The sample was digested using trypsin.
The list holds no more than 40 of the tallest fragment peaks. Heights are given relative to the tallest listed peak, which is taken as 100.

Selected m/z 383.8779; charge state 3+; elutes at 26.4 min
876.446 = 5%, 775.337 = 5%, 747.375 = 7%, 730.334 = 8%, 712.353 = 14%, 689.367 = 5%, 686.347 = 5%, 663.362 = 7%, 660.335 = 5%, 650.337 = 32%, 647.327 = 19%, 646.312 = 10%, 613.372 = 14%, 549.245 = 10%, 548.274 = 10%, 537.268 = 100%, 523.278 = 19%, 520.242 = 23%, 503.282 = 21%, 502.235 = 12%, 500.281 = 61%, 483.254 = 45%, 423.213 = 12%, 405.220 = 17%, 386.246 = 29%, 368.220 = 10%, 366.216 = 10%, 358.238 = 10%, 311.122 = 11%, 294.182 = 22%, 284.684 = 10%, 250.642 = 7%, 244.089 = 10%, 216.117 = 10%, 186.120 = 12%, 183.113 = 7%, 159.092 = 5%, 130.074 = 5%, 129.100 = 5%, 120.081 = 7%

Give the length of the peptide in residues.
10 amino acid residues.

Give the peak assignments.
294.182,y2 +FK
423.213,y3 +E
537.268,y4 +N
650.337,y5 +I
186.120,b2 +KG
386.246,b4 +SL
500.281,b5 +N
250.642,b5++
613.372,b6 +I
129.100,y1-H2O
405.220,y3-H2O
520.242,y4-NH3
747.375,y6-NH3
368.220,b4-H2O
483.254,b5-NH3
358.238,a4
244.089,internal NE
120.081,Imm-F

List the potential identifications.
  KGSLNINEFK - 99%

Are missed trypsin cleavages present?
1, after K1.

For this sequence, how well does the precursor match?
The expected m/z is 383.8803, making the error -6.2 ppm.

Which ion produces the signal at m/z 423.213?
The m/z 423.213 peak is y3, meaning the last 3 residues (EFK), charge 1+.